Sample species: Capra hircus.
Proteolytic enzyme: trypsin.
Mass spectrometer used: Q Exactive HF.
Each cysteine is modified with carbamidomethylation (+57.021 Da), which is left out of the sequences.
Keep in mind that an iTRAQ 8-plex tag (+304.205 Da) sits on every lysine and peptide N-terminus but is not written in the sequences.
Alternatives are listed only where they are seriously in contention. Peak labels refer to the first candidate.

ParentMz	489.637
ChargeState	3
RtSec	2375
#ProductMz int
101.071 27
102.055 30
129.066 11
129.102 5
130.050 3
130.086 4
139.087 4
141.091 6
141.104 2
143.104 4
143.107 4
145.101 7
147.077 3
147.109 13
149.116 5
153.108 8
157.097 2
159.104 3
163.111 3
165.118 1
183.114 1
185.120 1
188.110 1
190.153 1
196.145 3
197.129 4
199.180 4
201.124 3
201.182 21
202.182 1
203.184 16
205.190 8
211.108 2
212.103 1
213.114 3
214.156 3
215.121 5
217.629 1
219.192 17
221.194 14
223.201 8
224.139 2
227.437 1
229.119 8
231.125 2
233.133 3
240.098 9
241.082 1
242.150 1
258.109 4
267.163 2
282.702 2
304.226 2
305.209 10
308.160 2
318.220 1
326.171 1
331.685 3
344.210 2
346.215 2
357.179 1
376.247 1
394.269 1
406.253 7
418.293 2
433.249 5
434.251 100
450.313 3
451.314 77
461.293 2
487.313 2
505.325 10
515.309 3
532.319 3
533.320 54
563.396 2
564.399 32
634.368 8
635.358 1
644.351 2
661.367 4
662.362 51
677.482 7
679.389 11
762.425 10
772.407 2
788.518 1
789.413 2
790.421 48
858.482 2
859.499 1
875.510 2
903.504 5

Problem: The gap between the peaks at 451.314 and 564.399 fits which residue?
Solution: Difference 113.085, in line with leucine or isoleucine (L/I) (residue mass 113.084).

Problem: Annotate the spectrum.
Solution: 101.07 = Q immonium, 102.06 = E immonium, 201.12 = internal VE-28, 211.11 = internal VE-18, 214.16 = internal QL-28, 229.12 = internal VE, 240.10 = internal EQ-18, 242.15 = internal QL, 258.11 = internal EQ, 282.70 = y2^2, 305.21 = intact tag, 406.25 = a1, 434.25 = b1, 451.31 = y1, 505.33 = a2, 515.31 = b2-18, 533.32 = b2, 564.40 = y2, 634.37 = a3, 644.35 = b3-18, 662.36 = b3, 677.48 = y3, 762.43 = a4, 772.41 = b4-18, 788.52 = y4-17, 790.42 = b4, 875.51 = a5, 903.50 = b5

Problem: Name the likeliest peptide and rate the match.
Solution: EVEQLIK 0.95

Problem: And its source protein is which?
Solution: Proteasome subunit alpha type (PSMA4, A0A452EAB1), residues 255 to 261.

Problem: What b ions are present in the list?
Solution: b1, b2, b3, b4 and b5.

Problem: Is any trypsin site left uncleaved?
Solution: No missed cleavages.

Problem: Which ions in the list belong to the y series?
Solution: y1, y2 and y3.